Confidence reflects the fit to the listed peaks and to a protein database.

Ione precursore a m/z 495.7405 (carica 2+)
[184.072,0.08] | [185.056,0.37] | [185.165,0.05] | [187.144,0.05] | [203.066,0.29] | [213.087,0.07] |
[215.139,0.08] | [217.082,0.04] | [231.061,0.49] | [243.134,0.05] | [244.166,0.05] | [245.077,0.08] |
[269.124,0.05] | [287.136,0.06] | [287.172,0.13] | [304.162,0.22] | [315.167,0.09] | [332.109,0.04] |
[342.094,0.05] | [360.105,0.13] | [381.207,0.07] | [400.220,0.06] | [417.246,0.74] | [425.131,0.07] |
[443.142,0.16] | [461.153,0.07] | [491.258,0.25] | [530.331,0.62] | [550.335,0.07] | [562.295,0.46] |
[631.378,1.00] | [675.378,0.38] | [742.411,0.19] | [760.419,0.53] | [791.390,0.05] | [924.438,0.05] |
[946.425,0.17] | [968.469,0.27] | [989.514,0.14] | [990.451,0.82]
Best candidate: DDETIIER (99%)
Mods: none
Monoisotopic mass: 989.4666 Da
Bonds covered: 5 of 7
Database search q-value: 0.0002
Source protein: U3 small nucleolar RNA-associated protein 20 (UTP20, P35194)
Measured neutral mass: 989.466 Da
Order taken from the database: E7-R8
Matched peaks: internal TI-CO 187.14, a2 203.07, internal TI 215.14, internal DE-CO 217.08, b2 231.06, internal IE 243.13, internal DE 245.08, y2-NH3 287.14, y2 304.16, a3 332.11, b3-H2O 342.09, b3 360.11, y3-NH3 400.22, y3 417.25, b4-H2O 443.14, b4 461.15, y4 530.33, y5 631.38, y6-H2O 742.41, y6 760.42

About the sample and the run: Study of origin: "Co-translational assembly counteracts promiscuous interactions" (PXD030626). Source organism: Saccharomyces cerevisiae. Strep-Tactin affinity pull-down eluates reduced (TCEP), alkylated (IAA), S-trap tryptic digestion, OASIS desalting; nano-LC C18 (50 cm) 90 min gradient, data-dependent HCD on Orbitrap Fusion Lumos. Sample details: material: affinity pull-down eluate. enzyme=trypsin. Data were collected on Orbitrap Fusion Lumos. The peak lists were processed by MaxQuant, which moves fragments of known charge to their 1+ m/z.